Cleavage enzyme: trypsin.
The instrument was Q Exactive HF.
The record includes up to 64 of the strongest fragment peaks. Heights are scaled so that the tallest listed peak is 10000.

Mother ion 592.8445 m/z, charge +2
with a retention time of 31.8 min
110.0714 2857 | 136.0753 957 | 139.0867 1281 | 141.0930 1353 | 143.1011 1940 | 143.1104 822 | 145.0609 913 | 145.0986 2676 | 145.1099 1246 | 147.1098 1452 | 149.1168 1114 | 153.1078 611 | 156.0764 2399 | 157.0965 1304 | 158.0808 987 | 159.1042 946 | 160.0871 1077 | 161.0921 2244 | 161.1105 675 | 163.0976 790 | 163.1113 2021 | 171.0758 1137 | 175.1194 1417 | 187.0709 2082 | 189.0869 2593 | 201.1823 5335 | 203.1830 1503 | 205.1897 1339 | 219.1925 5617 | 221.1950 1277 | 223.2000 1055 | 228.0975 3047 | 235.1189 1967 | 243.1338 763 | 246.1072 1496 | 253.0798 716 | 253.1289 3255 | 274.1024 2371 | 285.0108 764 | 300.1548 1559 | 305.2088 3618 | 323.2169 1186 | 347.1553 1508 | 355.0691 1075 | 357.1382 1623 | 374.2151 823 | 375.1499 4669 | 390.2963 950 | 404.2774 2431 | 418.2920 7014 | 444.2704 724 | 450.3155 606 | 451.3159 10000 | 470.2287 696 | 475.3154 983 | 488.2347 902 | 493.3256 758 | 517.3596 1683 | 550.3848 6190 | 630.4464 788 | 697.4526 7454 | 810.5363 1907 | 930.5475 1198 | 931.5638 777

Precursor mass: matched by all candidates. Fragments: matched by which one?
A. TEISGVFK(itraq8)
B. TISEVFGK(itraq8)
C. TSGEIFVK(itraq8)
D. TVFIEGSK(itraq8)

C, namely TSGEIFVK(itraq8). Match counts for b and y ions: 3 for A, 1 for B, 8 for C and 1 for D.

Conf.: 99%
Peak assignments: 451.3159 (y1), 697.4526 (y3), 550.3848 (y2), 375.1499 (b4), 228.0975 (b3-H2O), 189.0869 (b2), 274.1024 (int SGE), 161.0921 (a2), 810.5363 (y4), 357.1382 (b4-H2O), 300.1548 (int GEI), 347.1553 (a4), 246.1072 (b3), 171.0758 (b2-H2O), 488.2347 (b5)